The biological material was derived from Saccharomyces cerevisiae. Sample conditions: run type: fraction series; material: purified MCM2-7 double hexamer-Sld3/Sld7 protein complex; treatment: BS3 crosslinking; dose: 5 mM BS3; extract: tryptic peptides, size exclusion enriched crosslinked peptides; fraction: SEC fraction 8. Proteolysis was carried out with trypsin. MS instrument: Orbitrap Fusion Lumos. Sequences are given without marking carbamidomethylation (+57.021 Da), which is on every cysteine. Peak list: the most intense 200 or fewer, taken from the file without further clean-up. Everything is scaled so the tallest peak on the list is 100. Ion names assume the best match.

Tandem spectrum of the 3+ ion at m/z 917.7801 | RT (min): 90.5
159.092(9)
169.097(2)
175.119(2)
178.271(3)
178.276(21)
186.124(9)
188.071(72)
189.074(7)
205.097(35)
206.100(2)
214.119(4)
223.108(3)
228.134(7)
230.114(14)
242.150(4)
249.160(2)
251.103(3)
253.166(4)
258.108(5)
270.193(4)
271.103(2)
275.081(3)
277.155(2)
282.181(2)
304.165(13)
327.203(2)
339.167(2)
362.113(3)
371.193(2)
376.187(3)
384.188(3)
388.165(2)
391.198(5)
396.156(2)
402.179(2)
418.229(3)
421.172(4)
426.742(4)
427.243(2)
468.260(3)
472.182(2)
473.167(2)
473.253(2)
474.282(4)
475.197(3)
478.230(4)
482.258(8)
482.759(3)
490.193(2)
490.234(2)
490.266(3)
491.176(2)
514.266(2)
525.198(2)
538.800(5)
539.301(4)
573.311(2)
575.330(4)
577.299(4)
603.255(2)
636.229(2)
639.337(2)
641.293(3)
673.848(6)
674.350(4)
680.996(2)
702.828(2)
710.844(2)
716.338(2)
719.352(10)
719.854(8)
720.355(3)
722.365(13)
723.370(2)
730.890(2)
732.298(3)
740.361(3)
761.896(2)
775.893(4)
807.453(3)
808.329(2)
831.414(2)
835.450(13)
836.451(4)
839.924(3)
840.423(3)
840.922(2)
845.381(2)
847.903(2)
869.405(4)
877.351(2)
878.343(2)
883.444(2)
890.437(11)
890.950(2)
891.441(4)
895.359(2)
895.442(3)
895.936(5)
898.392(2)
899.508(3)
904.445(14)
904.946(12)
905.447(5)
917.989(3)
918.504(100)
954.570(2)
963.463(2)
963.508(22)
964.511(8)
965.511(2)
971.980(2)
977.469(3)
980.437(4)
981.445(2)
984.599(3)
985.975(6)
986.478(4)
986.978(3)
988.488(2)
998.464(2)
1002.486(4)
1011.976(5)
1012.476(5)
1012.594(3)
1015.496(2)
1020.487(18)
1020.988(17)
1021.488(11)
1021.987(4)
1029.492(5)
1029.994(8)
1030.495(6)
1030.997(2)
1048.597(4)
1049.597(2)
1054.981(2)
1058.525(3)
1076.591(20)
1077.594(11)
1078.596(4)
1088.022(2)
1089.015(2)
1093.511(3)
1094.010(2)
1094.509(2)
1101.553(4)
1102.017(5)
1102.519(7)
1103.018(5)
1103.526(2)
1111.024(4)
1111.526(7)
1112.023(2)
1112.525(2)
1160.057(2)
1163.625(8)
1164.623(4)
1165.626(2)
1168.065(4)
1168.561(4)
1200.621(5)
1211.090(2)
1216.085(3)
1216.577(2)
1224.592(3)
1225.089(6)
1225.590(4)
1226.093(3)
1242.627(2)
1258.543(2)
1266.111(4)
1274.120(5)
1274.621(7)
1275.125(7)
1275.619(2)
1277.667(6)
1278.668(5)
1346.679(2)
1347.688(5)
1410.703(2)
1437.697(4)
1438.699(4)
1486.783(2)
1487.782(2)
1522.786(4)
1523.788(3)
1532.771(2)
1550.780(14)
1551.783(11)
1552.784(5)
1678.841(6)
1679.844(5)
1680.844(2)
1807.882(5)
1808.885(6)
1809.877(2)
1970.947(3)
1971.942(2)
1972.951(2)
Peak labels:
  159.09 imm(W)
  186.12 internal-NV-CO
  205.10 y1
  206.10 y1 13C
  214.12 internal-NV
  223.11 internal-YS-CO
  228.13 internal-LN
  230.11 internal-QE-CO
  242.15 internal-LQ
  249.16 internal-YL-CO
  251.10 internal-YS
  253.17 b2-NH3
  258.11 internal-QE
  270.19 b2
  275.08 internal-NC
  277.16 internal-YL
  304.17 y2
  327.20 internal-LNV
  362.11 internal-SNC
  371.19 internal-IQE
  388.17 internal-NCI
  391.20 internal-YLN
  396.16 internal-FTM(ox)
  402.18 internal-CIQ
  418.23 b7(2+)
  421.17 internal-QEY
  473.25 b8-H2O(2+)
  474.28 b4
  475.20 internal-LSNC
  478.23 internal-SYLN
  482.26 b8(2+)
  482.76 b8(2+) 13C
  490.23 internal-TM(ox)LQ
  490.27 internal-YLNV
  514.27 y4-NH3
  538.80 b9(2+)
  539.30 b9(2+) 13C
  573.31 b10-H2O(2+)
  575.33 b5
  639.34 b11(2+)
  710.84 b12-NH3(2+)
  719.35 b12(2+)
  719.85 b12(2+) 13C
  720.36 b12(2+) 13C2
  722.37 b6
  723.37 b6 13C
  775.89 b13(2+)
  807.45 a7
  831.41 b14-NH3(2+)
  835.45 b7
  836.45 b7 13C
  839.92 b14(2+)
  840.42 b14(2+) 13C
  840.92 b14(2+) 13C2
  895.44 b15-H2O(2+)
  895.94 b15-NH3(2+)
  899.51 b8-CH4SO
  904.45 b15(2+)
  904.95 b15(2+) 13C
  905.45 b15(2+) 13C2
  963.51 b8
  964.51 b8 13C
  965.51 b8 13C2
  977.47 b16-NH3(2+)
  985.98 b16(2+)
  986.48 b16(2+) 13C
  986.98 b16(2+) 13C2
  1012.59 b9-CH4SO
  1020.49 b17-H2O(2+)
  1020.99 b17-H2O(2+) 13C
  1021.49 b17-H2O(2+) 13C2
  1021.99 b17-H2O(2+) 13C3
  1029.49 b17(2+)
  1029.99 b17(2+) 13C
  1030.50 b17(2+) 13C2
  1031.00 b17(2+) 13C3
  1048.60 a9
  1049.60 a9 13C
  1076.59 b9
  1077.59 b9 13C
  1078.60 b9 13C2
  1102.02 b18-H2O(2+)
  1102.52 b18-NH3(2+)
  1103.02 b18-NH3(2+) 13C
  1103.53 b18-NH3(2+) 13C2
  1111.02 b18(2+)
  1111.53 b18(2+) 13C
  1112.02 b18(2+) 13C2
  1112.53 b18(2+) 13C3
  1163.63 b10
  1164.62 b10 13C
  1165.63 b10 13C2
  1216.09 b20-NH3(2+)
  1216.58 b20-NH3(2+) 13C
  1224.59 b20(2+)
  1225.09 b20(2+) 13C
  1225.59 b20(2+) 13C2
  1226.09 b20(2+) 13C3
  1274.12 b21(2+)
  1274.62 b21(2+) 13C
  1275.13 b21(2+) 13C2
  1275.62 b21(2+) 13C3
  1277.67 b11
  1278.67 b11 13C
  1437.70 b12
  1438.70 b12 13C
  1486.78 b13-CH4SO
  1487.78 b13-CH4SO 13C
  1522.79 a13
  1523.79 a13 13C
  1532.77 b13-H2O
  1550.78 b13
  1551.78 b13 13C
  1552.78 b13 13C2
  1678.84 b14
  1679.84 b14 13C
  1680.84 b14 13C2
  1807.88 b15
  1808.89 b15 13C
  1809.88 b15 13C2
  1970.95 b16
  1971.94 b16 13C
  1972.95 b16 13C2
First choice: LRGFTM(ox)LQLSNCIQEYSYLNVW (almost certain)
PTMs: oxidation on M6
Theoretical neutral mass: 2750.3196 Da
Precursor mass error: -0.4 ppm
Matched intensity: 62%
Cleavages seen: 18 of 21
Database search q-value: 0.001
From protein: DNA replication licensing factor MCM7 (MCM7, P38132)
Species: Saccharomyces cerevisiae
Residues the ladder does not order: L1-R2, G3-F4, L19-N20